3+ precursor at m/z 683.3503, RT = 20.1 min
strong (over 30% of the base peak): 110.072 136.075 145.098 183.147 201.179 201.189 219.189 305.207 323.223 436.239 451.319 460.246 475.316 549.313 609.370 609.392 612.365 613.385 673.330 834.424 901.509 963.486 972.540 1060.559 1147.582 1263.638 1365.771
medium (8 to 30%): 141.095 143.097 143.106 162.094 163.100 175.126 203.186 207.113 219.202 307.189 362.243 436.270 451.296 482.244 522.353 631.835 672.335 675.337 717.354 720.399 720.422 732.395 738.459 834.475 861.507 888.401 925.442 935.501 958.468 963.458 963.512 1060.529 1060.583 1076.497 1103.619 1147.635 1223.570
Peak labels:
451.319 y1 +K[iTRAQ8plex]
522.353 y2 +A
609.392 y3 +S
305.207 y3(2+)
738.459 y4 +E
901.509 y5 +Y
972.540 y6 +A
436.239 b1 +[iTRAQ8plex]-M
720.399 b4 +LGN
834.424 b5 +N
963.486 b6 +E
1147.582 b8 +IA
720.422 y4-H2O
935.501 a6
136.075 Imm-Y
Possible identities:
- [iTRAQ8plex]-MLGNNEIAYESAK[iTRAQ8plex] [almost certain, 99%]
Modifications: an iTRAQ 8-plex tag on the N-terminus and an iTRAQ 8-plex tag on K13 | Chemical formula: C75[13C]14H146N22[15N]2O28S | Calculated monoisotopic mass: 2047.0869 Da | Mass error: -28.2 ppm | Intensity explained: 32% | Bond coverage: 10 of 12 | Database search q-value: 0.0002 | Precursor neutral mass: 2047.029 Da

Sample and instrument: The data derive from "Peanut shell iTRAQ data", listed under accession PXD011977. The sample derives from Arachis hypogaea. Conditions of this sample: run type: fraction series; material: shell; extract: high-pH reversed-phase peptide fraction; itraq channels: mixed treatment conditions. Proteolysis was carried out with trypsin. Data acquired on TripleTOF 5600.